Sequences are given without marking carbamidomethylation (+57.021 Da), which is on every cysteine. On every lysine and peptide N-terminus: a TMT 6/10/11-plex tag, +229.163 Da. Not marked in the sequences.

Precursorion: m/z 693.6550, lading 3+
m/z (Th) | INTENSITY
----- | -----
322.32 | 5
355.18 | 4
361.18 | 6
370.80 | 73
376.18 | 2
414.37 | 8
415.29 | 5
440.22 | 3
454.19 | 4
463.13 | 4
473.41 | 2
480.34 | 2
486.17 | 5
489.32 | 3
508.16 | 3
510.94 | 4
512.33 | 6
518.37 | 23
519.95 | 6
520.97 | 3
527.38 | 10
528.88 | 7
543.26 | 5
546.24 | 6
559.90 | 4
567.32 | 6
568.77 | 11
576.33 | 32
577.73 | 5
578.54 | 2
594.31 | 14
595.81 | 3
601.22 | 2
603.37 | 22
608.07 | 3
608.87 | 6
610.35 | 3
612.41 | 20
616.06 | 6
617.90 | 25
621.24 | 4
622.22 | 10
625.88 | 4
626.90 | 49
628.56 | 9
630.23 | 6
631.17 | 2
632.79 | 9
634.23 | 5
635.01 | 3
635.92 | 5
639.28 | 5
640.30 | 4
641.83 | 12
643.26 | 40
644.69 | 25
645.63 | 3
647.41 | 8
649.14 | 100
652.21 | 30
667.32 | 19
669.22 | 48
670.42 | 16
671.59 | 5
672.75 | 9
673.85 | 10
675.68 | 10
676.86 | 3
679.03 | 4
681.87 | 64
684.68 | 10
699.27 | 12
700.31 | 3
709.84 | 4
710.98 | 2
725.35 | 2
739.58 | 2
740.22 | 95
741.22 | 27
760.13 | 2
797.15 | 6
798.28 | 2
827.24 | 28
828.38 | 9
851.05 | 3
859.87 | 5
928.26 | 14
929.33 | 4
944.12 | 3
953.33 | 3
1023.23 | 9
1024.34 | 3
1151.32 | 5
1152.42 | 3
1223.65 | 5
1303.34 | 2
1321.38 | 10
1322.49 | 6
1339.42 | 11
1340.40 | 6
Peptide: GGAAGSS[+79.9663]PEQTSPPGGAWR, good
Calculated monoisotopic mass: 2077.9421 Da | Precursor mass error: +0.5 ppm | Explained intensity: 46% | Protein: non-specific serine/threonine protein kinase (Mapkapk2, A0A4P3APB9) | Residues: 6-24 | Organism: Mus musculus | Residues whose order the peaks leave open: G1-A4, P8-E9, G15-A17, W18-R19
Marked peaks: 361.18 (y_2), 370.80 (y_7++), 463.13 (b_9-H3PO4++), 486.17 (b_4), 527.38 (b_10-H3PO4++), 543.26 (b_5), 546.24 (y_5), 576.33 (b_10++), 577.73 (b_11-H3PO4++), 617.90 (b_11-H2O++), 621.24 (b_12-H3PO4++), 626.90 (b_11++), 630.23 (b_6), 631.17 (b_6 isotope), 632.79 (y_12-H2O++), 641.83 (y_12++), 643.26 (y_6), 699.27 (b_7-H3PO4), 700.31 (b_7-H3PO4 isotope), 725.35 (y_13++), 740.22 (y_7), 741.22 (y_7 isotope), 827.24 (y_8), 828.38 (y_8 isotope), 928.26 (y_9), 929.33 (y_9 isotope), 1023.23 (b_9), 1024.34 (b_9 isotope), 1151.32 (b_10), 1152.42 (b_10 isotope), 1321.38 (b_12-H2O), 1322.49 (b_12-H2O isotope), 1339.42 (b_12), 1340.40 (b_12 isotope)

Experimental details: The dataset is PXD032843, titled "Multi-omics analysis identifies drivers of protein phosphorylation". The sample was obtained from Mus musculus. Conditions of this sample: strain: Collaborative Cross strains (mixed in multiplex); material: liver; treatment: fasted 6 hours; extract: Fe-NTA phosphopeptide enrichment; multiplexed samples: male and female mice of 58 Collaborative Cross strains plus pooled reference. Enzyme: trypsin. Fragmented by CID. Fragments were measured at unit resolution, so match them within 0.5 m/z.